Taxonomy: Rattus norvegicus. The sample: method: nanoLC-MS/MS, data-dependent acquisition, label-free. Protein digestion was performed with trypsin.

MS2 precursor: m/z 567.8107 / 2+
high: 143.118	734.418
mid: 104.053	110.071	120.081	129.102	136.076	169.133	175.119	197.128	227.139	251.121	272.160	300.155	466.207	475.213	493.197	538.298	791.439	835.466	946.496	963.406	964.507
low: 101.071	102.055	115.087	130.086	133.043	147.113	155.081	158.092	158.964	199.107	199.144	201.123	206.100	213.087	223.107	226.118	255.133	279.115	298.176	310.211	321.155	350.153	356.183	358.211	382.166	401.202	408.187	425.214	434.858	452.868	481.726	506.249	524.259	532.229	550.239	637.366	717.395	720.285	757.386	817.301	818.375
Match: [+57.0215]-LETPVLSYR [90%]
Modifications: carbamidomethylation on the N-terminus
Precursor mass error: -1.1 ppm
Bonds covered: 7 of 8
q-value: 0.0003
Protein: Alpha-1B-glycoprotein (A1bg, Q9EPH1)
Residues: 72-80
Precursor neutral mass: 1133.607 Da
Residues whose order the peaks leave open: S7-Y8
Identified fragments: 175.119: y_1, 425.214: y_3, 538.298: y_4, 637.366: y_5, 734.418: y_6, 835.466: y_7, 964.507: y_8, 300.155: b_2, 401.202: b_3, 158.092: y_1-NH3, 321.155: y_2-NH3, 408.187: y_3-NH3, 717.395: y_6-NH3, 946.496: y_8-H2O, 143.118: a_1, 272.160: a_2, 169.133: internal-PV-CO, 197.128: internal-PV, 199.107: internal-TP, 201.123: internal-LS, 298.176: internal-TPV, 310.211: internal-PVL, 102.055: immonium E, 136.076: immonium Y